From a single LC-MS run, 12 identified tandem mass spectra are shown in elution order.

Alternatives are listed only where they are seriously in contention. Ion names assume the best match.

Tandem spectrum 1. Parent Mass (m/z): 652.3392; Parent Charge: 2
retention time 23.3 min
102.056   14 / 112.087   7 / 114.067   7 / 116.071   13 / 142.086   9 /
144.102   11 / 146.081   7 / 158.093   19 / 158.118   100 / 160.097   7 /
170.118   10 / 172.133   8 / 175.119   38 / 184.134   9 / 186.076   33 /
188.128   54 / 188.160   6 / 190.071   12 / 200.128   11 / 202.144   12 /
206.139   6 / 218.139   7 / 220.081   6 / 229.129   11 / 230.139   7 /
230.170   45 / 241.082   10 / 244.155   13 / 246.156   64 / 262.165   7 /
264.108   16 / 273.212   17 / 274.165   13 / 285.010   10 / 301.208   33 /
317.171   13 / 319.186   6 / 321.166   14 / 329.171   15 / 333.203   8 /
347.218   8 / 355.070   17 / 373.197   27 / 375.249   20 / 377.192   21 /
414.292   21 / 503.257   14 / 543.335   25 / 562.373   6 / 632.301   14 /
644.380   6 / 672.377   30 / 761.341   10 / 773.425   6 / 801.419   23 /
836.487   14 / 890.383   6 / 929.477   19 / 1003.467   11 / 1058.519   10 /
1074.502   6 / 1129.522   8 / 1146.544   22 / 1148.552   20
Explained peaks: y1 +R at 175.12; y2 +A at 246.16; y4 +QE at 503.26; y5 +E at 632.30; y6 +E at 761.34; y7 +E at 890.38; y8 +L at 1003.47; b1 +[TMT6plex]-A at 301.21; b2 +L at 414.29; b3 +E at 543.34; b4 +E at 672.38; b5 +E at 801.42; b6 +Q at 929.48; b7 +E at 1058.52; y1-NH3 at 158.09; y2-NH3 at 229.13; a1 at 273.21; a4 at 644.38; a5 at 773.43; immonium E at 102.06; immonium R-NH3 at 112.09; cleaved tag at 230.17
Top hit: [TMT6plex]-ALEEEQEAR
Confidence in the match: 0.99
Bond coverage: 8 of 8
Protein: Myosin-14 (Myh14, Q6URW6)
Organism: Mus musculus
Order not shown by the fragments: none

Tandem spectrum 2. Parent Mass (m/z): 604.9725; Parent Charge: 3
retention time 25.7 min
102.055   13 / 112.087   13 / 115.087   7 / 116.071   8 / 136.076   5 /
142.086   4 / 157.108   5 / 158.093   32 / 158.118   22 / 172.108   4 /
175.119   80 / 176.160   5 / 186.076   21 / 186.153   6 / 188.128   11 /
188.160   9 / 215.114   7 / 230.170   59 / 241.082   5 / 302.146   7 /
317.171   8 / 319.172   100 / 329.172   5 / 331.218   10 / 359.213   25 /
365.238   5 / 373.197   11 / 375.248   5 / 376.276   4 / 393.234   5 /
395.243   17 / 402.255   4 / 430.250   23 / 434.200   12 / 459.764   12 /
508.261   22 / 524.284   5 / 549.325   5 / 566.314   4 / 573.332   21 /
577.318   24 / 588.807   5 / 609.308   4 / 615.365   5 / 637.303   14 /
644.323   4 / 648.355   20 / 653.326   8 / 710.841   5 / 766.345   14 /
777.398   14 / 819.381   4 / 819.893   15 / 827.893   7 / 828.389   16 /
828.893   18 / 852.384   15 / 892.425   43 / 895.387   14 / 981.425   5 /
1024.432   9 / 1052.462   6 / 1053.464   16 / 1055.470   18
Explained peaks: y1 +R at 175.12; y5²⁺ at 395.24; y6²⁺ +E at 459.76; y7²⁺ +E at 524.28; y8²⁺ +E at 588.81; y9²⁺ +E at 653.33; y10²⁺ +D at 710.84; b1 +[TMT6plex]-Y at 393.23; b2 +D at 508.26; b3 +E at 637.30; b4 +E at 766.35; b5 +E at 895.39; b6 +E at 1024.43; b10²⁺ at 819.89; y1-H2O at 157.11; y1-NH3 at 158.09; y9-H2O²⁺ at 644.32; a1 at 365.24; a3 at 609.31; internal-AAK[TMT6plex]D at 615.37; immonium E at 102.06; immonium R-NH3 at 112.09; immonium Y at 136.08; cleaved tag at 230.17
Top hit: [TMT6plex]-YDEEEEAAK[TMT6plex]DR
Confidence in the match: 0.99
Bond coverage: 7 of 10
Protein: Glycogen [starch] synthase, muscle (Gys1, Q9Z1E4)
Organism: Mus musculus
Order not shown by the fragments: A7-D10
Apparently also in the isolation window: [TMT6plex]-EAFAEDSGR, 2+, precursor 605.80. Ions: y3 at 319.17; b2 at 430.25; y4 at 434.20; b3 at 577.32; b4 at 648.36; b5 at 777.40; y8 at 852.38; b6 at 892.43

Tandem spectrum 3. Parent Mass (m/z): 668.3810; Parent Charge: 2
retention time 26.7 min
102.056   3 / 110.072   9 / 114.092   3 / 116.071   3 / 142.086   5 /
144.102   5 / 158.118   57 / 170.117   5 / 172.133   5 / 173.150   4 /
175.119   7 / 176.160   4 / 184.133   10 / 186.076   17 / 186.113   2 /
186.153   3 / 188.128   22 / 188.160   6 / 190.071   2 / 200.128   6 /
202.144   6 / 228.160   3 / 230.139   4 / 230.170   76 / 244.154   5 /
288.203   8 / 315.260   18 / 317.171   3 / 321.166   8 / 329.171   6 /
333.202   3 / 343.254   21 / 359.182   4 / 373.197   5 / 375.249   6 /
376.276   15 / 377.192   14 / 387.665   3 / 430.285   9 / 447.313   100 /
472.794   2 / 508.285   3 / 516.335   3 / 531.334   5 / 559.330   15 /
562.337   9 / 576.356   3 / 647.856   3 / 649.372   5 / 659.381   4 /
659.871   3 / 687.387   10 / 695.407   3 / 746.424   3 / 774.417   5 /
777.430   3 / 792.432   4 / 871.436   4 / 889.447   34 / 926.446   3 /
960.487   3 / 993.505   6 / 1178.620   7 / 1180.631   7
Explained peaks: y1 +K[TMT6plex] at 376.28; y2 +A at 447.31; y3 +D at 562.34; y4 +S at 649.37; y5 +Q at 777.43; y7 +SE at 993.51; b1 +[TMT6plex]-I at 343.25; b2 +S at 430.29; b3 +E at 559.33; b4 +Q at 687.39; b5 +S at 774.42; b6 +D at 889.45; b7 +A at 960.49; b6-H2O at 871.44; a1 at 315.26; a3 at 531.33; a5 at 746.42; precursor-H2O²⁺ at 659.38; precursor-NH3²⁺ at 659.87; immonium E at 102.06; cleaved tag at 230.17
Top hit: [TMT6plex]-ISEQSDAK[TMT6plex]
Confidence in the match: 0.99
Bond coverage: 7 of 7
Protein: ATP synthase F(1) complex subunit alpha, mitochondrial (Atp5f1a, Q03265)
Organism: Mus musculus
Order not shown by the fragments: none

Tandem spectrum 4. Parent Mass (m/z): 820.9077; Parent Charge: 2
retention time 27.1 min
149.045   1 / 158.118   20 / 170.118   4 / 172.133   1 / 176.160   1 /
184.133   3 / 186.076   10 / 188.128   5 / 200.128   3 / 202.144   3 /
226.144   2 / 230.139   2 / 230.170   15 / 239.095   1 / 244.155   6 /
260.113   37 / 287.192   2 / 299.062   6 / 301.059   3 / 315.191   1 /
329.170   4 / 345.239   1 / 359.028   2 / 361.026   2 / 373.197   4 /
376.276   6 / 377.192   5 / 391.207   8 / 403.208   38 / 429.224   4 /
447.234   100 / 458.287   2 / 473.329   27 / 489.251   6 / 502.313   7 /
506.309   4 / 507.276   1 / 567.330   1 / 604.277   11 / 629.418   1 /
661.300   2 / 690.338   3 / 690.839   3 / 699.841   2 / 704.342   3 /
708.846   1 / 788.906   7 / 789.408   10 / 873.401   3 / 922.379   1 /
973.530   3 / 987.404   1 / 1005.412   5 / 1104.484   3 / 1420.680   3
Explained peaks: y1 +K[TMT6plex] at 376.28; y2 +P at 473.33; b1 +[TMT6plex]-G at 287.19; b3 +SD at 489.25; b4 +D at 604.28; b5 +G at 661.30; b7 +C[Carbamidomethyl]T at 922.38; y7-CH4SO at 973.53; b8-CH4SO at 1005.41; b9-CH4SO at 1104.48; precursor-CH4SO²⁺ at 788.91; cleaved tag at 230.17; precursor-CH4SO²⁺ 13C at 789.41
Top hit: [TMT6plex]-GSDDGC[Carbamidomethyl]TM[Oxidation]VPK[TMT6plex]
Confidence in the match: 0.90
Bond coverage: 7 of 10
Protein: Sphingomyelin phosphodiesterase 2 (Smpd2, O70572)
Organism: Mus musculus
Order not shown by the fragments: S2-D3, C6-T7, M8-V9

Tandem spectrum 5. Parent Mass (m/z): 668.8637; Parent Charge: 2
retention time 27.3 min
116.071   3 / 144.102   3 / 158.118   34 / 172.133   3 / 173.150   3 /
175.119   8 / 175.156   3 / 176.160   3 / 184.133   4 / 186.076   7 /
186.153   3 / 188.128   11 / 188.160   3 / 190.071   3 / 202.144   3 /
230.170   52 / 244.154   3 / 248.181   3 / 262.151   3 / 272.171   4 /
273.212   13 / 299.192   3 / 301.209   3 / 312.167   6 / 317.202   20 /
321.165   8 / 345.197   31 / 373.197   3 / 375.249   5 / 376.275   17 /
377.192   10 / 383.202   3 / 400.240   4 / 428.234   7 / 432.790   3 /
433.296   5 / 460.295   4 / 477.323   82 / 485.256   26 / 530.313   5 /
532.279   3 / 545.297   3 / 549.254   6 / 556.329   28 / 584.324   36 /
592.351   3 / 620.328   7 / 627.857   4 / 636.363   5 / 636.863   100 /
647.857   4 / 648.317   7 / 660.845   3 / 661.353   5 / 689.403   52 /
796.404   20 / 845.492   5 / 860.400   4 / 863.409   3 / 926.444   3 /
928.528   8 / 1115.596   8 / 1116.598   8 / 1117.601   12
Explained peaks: y1 +K[TMT6plex] at 376.28; y2 +T at 477.32; y3 +D at 592.35; y4 +P at 689.40; y6 +GV at 845.49; b1 +[TMT6plex]-D at 345.20; b3 +M[Oxidation]G at 549.25; b4 +V at 648.32; b6 +PD at 860.40; y2-NH3 at 460.30; y7-CH4SO at 928.53; b2-CH4SO at 428.23; b3-CH4SO at 485.26; b4-CH4SO at 584.32; b6-CH4SO at 796.40; a1 at 317.20; a4 at 620.33; precursor-CH4SO²⁺ at 636.86; cleaved tag at 230.17
Top hit: [TMT6plex]-DM[Oxidation]GVPDTK[TMT6plex]
Confidence in the match: 0.99
Bond coverage: 7 of 7
Protein: Monocarboxylate transporter 4 (Slc16a3, P57787)
Organism: Mus musculus
Order not shown by the fragments: none

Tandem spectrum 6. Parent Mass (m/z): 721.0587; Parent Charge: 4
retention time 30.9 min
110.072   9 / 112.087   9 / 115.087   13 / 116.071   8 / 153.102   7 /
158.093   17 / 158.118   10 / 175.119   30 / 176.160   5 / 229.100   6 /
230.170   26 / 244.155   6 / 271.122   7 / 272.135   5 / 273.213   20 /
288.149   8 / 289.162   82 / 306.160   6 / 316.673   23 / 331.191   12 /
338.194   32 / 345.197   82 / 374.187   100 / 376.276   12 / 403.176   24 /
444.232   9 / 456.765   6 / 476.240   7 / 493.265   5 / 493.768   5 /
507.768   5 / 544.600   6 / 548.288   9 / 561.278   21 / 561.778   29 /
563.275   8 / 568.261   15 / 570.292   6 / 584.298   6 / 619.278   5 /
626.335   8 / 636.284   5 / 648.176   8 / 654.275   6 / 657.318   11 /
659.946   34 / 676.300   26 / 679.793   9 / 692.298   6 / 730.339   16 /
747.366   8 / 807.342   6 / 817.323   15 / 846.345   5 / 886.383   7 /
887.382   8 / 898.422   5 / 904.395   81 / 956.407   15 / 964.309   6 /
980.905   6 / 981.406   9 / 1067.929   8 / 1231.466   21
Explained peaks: y1 +R at 175.12; y3 +GG at 289.16; y6 +SQD at 619.28; y7 +G at 676.30; y8 +M at 807.34; y9 +P at 904.40; y19²⁺ at 1067.93; y22³⁺ +MRD at 846.35; b1 +[TMT6plex]-D at 345.20; b2 +M at 476.24; b3²⁺ +R at 316.67; b4 +D at 747.37; b4²⁺ at 374.19; b7²⁺ +PAV at 507.77; b12³⁺ at 568.26; b14³⁺ +C[Carbamidomethyl]D at 659.95; b15³⁺ +P at 692.30; y1-NH3 at 158.09; y3-NH3 at 272.14; y9-H2O at 886.38; b4-NH3 at 730.34; b6-NH3 at 898.42; b9-NH3²⁺ at 657.32; b14-NH3²⁺ at 980.91; internal-PM at 229.10; internal-MR at 288.15; internal-MRD at 403.18; internal-PAVC[Carbamidomethyl]R at 584.30; internal-PC[Carbamidomethyl]DC[Carbamidomethyl]D at 648.18; immonium R-NH3 at 112.09; cleaved tag at 230.17; b14-NH3²⁺ 13C at 981.41
Top hit: [TMT6plex]-DMRDPAVC[Carbamidomethyl]RPC[Carbamidomethyl]DC[Carbamidomethyl]DPMGSQDGGR
Confidence in the match: 0.99
Bond coverage: 12 of 22
Protein: Laminin subunit beta-2 (Lamb2, Q61292)
Organism: Mus musculus
Order not shown by the fragments: P5-V7, C8-D12, C13-D14, S18-D20

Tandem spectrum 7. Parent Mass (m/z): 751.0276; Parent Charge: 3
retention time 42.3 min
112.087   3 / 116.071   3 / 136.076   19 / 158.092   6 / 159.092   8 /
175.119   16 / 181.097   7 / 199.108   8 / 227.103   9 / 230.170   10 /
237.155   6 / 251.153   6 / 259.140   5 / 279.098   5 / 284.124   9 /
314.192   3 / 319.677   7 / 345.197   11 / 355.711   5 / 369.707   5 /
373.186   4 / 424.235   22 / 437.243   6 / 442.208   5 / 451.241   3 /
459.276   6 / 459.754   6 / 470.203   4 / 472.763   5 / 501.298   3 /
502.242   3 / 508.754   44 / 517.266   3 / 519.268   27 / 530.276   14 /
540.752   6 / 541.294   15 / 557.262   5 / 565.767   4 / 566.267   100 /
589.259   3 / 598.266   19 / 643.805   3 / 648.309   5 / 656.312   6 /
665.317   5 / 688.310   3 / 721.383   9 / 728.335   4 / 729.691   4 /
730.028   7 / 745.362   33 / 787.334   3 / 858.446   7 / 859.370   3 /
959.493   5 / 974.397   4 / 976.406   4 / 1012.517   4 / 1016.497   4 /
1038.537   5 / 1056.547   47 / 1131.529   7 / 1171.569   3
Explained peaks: y1 +R at 175.12; y4 +GWT at 519.27; y5 +E at 648.31; y6 +P at 745.36; y6²⁺ at 373.19; y7 +L at 858.45; y8 +T at 959.49; y9 +P at 1056.55; y10 +D at 1171.57; y11²⁺ +D at 643.81; b1 +[TMT6plex]-D at 345.20; b2 +R at 501.30; b2²⁺ at 251.15; b7²⁺ at 540.75; b8²⁺ +D at 598.27; y1-NH3 at 158.09; y2-NH3 at 259.14; y4-NH3 at 502.24; y6-NH3 at 728.34; y9-H2O at 1038.54; b3-NH3 at 541.29; b4-NH3²⁺ at 319.68; b7-CH4SO at 1016.50; b8-CH4SO at 1131.53; b8-H2O²⁺ at 589.26; b10-H2O²⁺ at 688.31; precursor-CH4SO³⁺ at 729.69; internal-PT-H2O at 181.10; internal-PT at 199.11; internal-PE at 227.10; internal-YD at 279.10; internal-PEG at 284.12; internal-PEGW at 470.20; immonium R-NH3 at 112.09; immonium Y at 136.08; immonium W at 159.09; cleaved tag at 230.17; precursor-CH4SO³⁺ 13C at 730.03
Top hit: [TMT6plex]-DRGPM[Oxidation]YDDPTLPEGWTR
Confidence in the match: 0.99
Bond coverage: 11 of 16
Protein: Methyl-CpG-binding protein 2 (Mecp2, Q9Z2D6)
Organism: Mus musculus
Order not shown by the fragments: G3-Y6, G14-T16

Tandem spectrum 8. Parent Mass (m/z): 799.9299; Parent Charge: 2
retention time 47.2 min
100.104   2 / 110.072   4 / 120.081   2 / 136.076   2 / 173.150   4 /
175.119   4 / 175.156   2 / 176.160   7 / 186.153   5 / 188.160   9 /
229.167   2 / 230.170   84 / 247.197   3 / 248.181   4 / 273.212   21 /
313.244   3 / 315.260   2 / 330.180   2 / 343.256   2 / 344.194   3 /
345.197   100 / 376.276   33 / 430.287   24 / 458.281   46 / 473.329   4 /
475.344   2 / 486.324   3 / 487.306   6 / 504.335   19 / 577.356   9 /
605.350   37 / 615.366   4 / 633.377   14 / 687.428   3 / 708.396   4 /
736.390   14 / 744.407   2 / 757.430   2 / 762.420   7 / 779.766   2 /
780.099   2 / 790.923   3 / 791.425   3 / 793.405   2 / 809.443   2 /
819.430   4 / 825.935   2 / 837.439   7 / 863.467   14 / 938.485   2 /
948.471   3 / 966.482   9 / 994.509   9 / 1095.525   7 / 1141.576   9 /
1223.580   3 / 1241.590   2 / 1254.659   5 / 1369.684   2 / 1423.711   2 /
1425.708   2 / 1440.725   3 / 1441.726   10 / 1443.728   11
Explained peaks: y1 +K[TMT6plex] at 376.28; y2 +Q at 504.34; y3 +E at 633.38; y4 +E at 762.42; y5 +T at 863.47; y6 +M at 994.51; y7 +F at 1141.58; y8 +I at 1254.66; b1 +[TMT6plex]-D at 345.20; b2 +I at 458.28; b3 +F at 605.35; b4 +M at 736.39; b5 +T at 837.44; b6 +E at 966.48; b7 +E at 1095.53; b8 +Q at 1223.58; y2-H2O at 486.32; y2-NH3 at 487.31; y3-H2O at 615.37; y4-H2O at 744.41; b5-H2O at 819.43; b6-H2O at 948.47; a2 at 430.29; a3 at 577.36; a4 at 708.40; a5 at 809.44; a6 at 938.49; precursor-H2O²⁺ at 790.92; immonium F at 120.08; cleaved tag at 230.17; precursor-H2O²⁺ 13C at 791.43
Top hit: [TMT6plex]-DIFMTEEQK[TMT6plex]
Confidence in the match: 0.99
Bond coverage: 8 of 8
Order not shown by the fragments: none

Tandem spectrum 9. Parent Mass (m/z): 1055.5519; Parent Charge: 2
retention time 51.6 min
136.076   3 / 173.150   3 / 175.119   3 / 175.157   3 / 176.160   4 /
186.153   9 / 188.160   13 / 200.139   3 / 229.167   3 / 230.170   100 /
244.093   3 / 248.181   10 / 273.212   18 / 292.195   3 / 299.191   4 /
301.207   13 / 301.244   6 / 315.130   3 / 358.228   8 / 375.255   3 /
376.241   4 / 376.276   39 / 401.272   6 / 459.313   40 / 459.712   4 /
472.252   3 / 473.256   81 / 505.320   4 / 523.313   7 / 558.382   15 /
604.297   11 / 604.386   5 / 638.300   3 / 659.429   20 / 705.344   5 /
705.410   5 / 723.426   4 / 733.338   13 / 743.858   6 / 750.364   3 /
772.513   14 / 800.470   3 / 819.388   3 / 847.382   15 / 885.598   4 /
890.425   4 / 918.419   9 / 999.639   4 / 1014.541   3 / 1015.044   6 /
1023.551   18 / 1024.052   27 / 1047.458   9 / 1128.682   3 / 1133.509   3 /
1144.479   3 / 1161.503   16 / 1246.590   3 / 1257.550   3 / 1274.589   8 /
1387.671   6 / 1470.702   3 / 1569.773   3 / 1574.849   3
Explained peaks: y1 +K[TMT6plex] at 376.28; y2 +M[Oxidation] at 523.31; y4 +TV at 723.43; b1 +[TMT6plex]-A at 301.21; b2 +G at 358.23; b3 +D at 473.26; b4 +M at 604.30; b5 +E at 733.34; b6 +N at 847.38; b7 +A at 918.42; b8 +E at 1047.46; b9 +N at 1161.50; b10 +I at 1274.59; b11 +L at 1387.67; y2-CH4SO at 459.31; y3-CH4SO at 558.38; y4-CH4SO at 659.43; y4-H2O at 705.41; y5-CH4SO at 772.51; y6-CH4SO at 885.60; y7-CH4SO at 999.64; y8-CH4SO at 1128.68; b9-NH3 at 1144.48; b10-NH3 at 1257.55; b12-H2O at 1470.70; b13-H2O at 1569.77; a1 at 273.21; a5 at 705.34; a6 at 819.39; a7 at 890.43; a9 at 1133.51; a10 at 1246.59; precursor-CH4SO²⁺ at 1023.55; internal-EN at 244.09; internal-ENA at 315.13; cleaved tag at 230.17; precursor-CH4SO²⁺ 13C at 1024.05
Top hit: [TMT6plex]-AGDMENAENILTVM[Oxidation]K[TMT6plex]
Confidence in the match: 0.99
Bond coverage: 13 of 14
Protein: Leucine-rich PPR motif-containing protein, mitochondrial (Lrpprc, Q6PB66)
Organism: Mus musculus
Order not shown by the fragments: T12-V13

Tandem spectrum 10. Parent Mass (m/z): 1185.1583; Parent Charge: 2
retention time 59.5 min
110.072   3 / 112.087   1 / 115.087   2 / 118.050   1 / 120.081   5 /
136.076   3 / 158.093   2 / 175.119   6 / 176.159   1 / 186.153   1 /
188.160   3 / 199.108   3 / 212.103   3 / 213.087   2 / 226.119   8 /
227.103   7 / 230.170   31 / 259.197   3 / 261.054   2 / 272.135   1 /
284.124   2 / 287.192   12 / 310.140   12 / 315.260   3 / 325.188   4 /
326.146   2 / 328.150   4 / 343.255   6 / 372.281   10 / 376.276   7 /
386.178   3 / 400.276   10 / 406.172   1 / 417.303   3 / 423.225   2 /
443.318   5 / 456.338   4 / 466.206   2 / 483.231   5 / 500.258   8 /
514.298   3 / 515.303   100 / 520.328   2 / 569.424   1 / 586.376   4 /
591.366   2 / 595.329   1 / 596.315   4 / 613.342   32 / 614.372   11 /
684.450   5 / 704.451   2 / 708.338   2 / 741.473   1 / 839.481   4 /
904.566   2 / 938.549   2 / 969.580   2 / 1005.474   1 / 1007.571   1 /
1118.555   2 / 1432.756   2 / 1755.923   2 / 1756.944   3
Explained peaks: y1 +R at 175.12; y4 +PNN at 500.26; y5 +L at 613.34; y8 +NYD at 1005.47; y9 +I at 1118.56; b1 +[TMT6plex]-G at 287.19; b2 +L at 400.28; b3 +D at 515.30; b4 +V at 614.37; b6 +PQ at 839.48; b7 +V at 938.55; y1-NH3 at 158.09; y2-NH3 at 272.14; y3-NH3 at 386.18; y4-NH3 at 483.23; y5-NH3 at 596.32; b8-H2O at 1007.57; a1 at 259.20; a2 at 372.28; a4 at 586.38; internal-PN at 212.10; internal-PQ at 226.12; internal-VPQ at 325.19; internal-PNN at 326.15; immonium R-NH3 at 112.09; immonium Y at 136.08; cleaved tag at 230.17
Top hit: [TMT6plex]-GLDVPQVSLIINYDLPNNR
Confidence in the match: 0.99
Bond coverage: 11 of 18
Order not shown by the fragments: P5-Q6, S8-I10, N12-D14, P16-N18

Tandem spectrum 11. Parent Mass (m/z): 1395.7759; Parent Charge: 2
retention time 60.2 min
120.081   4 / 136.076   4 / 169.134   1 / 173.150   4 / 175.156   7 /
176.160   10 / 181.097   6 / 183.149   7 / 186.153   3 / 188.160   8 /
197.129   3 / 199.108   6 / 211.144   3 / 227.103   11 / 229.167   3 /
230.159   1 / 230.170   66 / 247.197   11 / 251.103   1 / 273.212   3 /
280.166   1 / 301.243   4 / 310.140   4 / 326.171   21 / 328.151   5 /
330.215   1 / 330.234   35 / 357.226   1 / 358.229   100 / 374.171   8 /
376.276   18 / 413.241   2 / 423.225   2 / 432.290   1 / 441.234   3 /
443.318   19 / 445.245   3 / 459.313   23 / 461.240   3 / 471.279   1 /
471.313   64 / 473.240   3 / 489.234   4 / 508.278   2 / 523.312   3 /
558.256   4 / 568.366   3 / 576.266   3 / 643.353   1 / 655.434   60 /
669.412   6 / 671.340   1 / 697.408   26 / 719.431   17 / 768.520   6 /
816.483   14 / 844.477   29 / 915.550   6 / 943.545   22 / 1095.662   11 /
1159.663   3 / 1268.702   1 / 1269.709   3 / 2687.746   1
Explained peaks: y1 +K[TMT6plex] at 376.28; y2 +M[Oxidation] at 523.31; y4 +PV at 719.43; y8 at 1159.66; b1 +[TMT6plex]-Q at 358.23; b2 +L at 471.31; b3 +P at 568.37; b4 +E at 697.41; b5 +F at 844.48; b6 +V at 943.55; b9 +PLD at 1268.70; y2-CH4SO at 459.31; y4-CH4SO at 655.43; y5-CH4SO at 768.52; y8-CH4SO at 1095.66; a1 at 330.23; a2 at 443.32; a4 at 669.41; a5 at 816.48; a6 at 915.55; internal-VP-CO at 169.13; internal-PT-H2O at 181.10; internal-LP-CO at 183.15; internal-VP at 197.13; internal-PT at 199.11; internal-LP at 211.14; internal-PE at 227.10; internal-YS at 251.10; internal-PTE-H2O at 310.14; internal-PLD at 326.17; internal-PTE at 328.15; internal-PEF at 374.17; internal-IPTE at 441.23; internal-YSIP at 461.24; internal-PEFV at 473.24; internal-PLDY at 489.23; internal-PLDYS at 576.27; immonium F at 120.08; immonium Y at 136.08; cleaved tag at 230.17
Top hit: [TMT6plex]-QLPEFVPLDYSIPTEIPVM[Oxidation]K[TMT6plex]
Confidence in the match: 0.99
Bond coverage: 11 of 19
Protein: Large ribosomal subunit protein mL65 (Mrps30, Q9D0G0)
Organism: Mus musculus
Order not shown by the fragments: P7-D9, Y10-I12, P13-I16, P17-V18

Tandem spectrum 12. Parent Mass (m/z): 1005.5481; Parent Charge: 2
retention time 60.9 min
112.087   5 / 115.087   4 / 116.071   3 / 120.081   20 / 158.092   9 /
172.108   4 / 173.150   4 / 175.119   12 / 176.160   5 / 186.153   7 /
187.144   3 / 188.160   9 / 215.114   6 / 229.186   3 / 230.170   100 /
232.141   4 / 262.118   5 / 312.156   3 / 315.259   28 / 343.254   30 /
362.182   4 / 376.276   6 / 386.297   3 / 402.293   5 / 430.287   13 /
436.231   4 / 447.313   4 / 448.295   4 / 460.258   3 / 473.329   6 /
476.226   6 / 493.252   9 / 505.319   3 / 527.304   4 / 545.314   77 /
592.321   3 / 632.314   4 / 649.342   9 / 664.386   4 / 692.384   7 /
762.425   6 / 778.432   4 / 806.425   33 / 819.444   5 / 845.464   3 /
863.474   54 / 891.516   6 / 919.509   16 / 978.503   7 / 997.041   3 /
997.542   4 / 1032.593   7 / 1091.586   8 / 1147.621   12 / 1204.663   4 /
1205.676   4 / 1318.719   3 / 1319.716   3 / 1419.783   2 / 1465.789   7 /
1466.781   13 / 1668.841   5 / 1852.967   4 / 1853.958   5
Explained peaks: y1 +R at 175.12; y2 +G at 232.14; y4 +GF at 436.23; y5 +G at 493.25; y6 +V at 592.32; y7 +G at 649.34; y8 +L at 762.43; y9 +T at 863.47; y10 +D at 978.50; y11 +I at 1091.59; y12 +I at 1204.66; y13 +N at 1318.72; y14 +F at 1465.79; b1 +[TMT6plex]-L at 343.25; b2 +S at 430.29; b3 +D at 545.31; b4 +F at 692.38; b5 +N at 806.43; b6 +I at 919.51; b7 +I at 1032.59; b8 +D at 1147.62; y1-NH3 at 158.09; y2-NH3 at 215.11; y3-NH3 at 362.18; y5-NH3 at 476.23; y7-NH3 at 632.31; y9-H2O at 845.46; b3-H2O at 527.30; a1 at 315.26; a2 at 402.29; a4 at 664.39; a5 at 778.43; a6 at 891.52; precursor-NH3²⁺ at 997.04; internal-FN at 262.12; immonium R-NH3 at 112.09; immonium F at 120.08; cleaved tag at 230.17; precursor-NH3²⁺ 13C at 997.54; y12 13C at 1205.68; y13 13C at 1319.72
Top hit: [TMT6plex]-LSDFNIIDTLGVGGFGR
Confidence in the match: 0.99
Bond coverage: 15 of 16
Protein: cGMP-dependent protein kinase 1 (Prkg1, P0C605)
Organism: Mus musculus
Order not shown by the fragments: G14-F15

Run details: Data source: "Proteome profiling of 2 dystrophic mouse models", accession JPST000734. Species: Mus musculus. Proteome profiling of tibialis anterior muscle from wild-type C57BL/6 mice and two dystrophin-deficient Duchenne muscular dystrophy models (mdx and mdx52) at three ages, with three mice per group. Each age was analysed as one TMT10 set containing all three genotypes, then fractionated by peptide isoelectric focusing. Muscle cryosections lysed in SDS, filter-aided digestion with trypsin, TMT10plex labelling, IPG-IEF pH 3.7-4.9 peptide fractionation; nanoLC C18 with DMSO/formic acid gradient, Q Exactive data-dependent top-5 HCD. Sample conditions: strain: C57BL/6 background; material: tibialis anterior muscle; health: mixed: healthy and Duchenne muscular dystrophy models; time: 16 weeks of age; multiplexed genotypes: wild type, mdx, mdx52 (3 mice each); fraction: IEF fraction 23. Proteins were digested with trypsin. Measured on Q Exactive (HCD).